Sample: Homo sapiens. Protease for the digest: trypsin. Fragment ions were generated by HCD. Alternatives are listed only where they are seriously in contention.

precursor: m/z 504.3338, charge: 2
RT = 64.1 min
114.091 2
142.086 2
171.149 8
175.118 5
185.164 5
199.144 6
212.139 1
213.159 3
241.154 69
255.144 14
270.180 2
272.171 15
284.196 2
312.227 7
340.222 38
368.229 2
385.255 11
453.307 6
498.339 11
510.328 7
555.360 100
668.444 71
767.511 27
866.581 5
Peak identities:
* 114.091 = a1
* 142.086 = b1
* 171.149 = int. VV-CO
* 175.118 = y1
* 199.144 = int. VV
* 213.159 = a2
* 241.154 = b2
* 255.144 = y2-NH3
* 270.180 = int. VLG
* 272.171 = y2
* 284.196 = int. LGL
* 312.227 = a3
* 340.222 = b3
* 368.229 = y3-NH3
* 385.255 = y3
* 453.307 = b4
* 498.339 = y4
* 510.328 = b5
* 555.360 = y5
* 668.444 = y6
* 767.511 = y7
* 866.581 = y8
First choice: (+42.01)-VVVLGLLPR
Certainty: very high, 99%
Modifications: acetylation on the N-terminus; Chemical formula: C48H86N12O11; Theoretical neutral mass: 1006.6539 Da; Mass error: -0.8 ppm; Intensity explained: 98%; Bond coverage: 8 of 8; Species: Homo sapiens; Precursor neutral mass: 1006.653 Da; Stretches of unproven order: none